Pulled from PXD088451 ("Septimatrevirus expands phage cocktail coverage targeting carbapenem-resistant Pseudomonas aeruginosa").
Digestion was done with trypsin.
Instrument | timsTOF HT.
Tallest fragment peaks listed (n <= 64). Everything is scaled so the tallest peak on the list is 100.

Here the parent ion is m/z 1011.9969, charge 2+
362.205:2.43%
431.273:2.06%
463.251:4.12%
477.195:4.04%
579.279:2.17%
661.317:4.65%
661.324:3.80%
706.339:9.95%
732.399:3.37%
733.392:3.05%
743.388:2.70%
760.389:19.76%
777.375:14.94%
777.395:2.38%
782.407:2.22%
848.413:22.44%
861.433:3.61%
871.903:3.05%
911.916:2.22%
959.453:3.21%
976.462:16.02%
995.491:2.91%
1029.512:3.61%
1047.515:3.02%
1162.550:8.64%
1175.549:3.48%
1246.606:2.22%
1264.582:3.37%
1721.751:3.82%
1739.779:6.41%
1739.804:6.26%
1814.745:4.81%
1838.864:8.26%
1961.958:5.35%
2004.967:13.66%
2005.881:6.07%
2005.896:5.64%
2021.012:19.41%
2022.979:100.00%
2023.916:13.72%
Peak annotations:
ion	m/z
y4	362.205
y5 +T	463.251
y7 +NE	706.339
y8 +A	777.375
y9 +A	848.413
y10 +Q	976.462
y11 +W	1162.550
y16	1739.779
y17 +V	1838.864
b4	431.273
b6 +DD	661.317
b7 +V	760.389
b8 +T	861.433
b9 +W	1047.515
b11 +QA	1246.606
y10-NH3	959.453
y16-H2O	1721.751
b9-H2O	1029.512
parent	2022.979
int VFDD	477.195
Possible identities:
#1 ALVFDDVTWQAANETGTGK 99%
Modified residues: none | Molecular formula: C89H135N23O31 | Theoretical neutral mass: 2021.9694 Da | Precursor error: +4.8 ppm | Observed mass: 2021.979 Da | Stretches of unproven order: A1-L2, N13-E14, G16-K19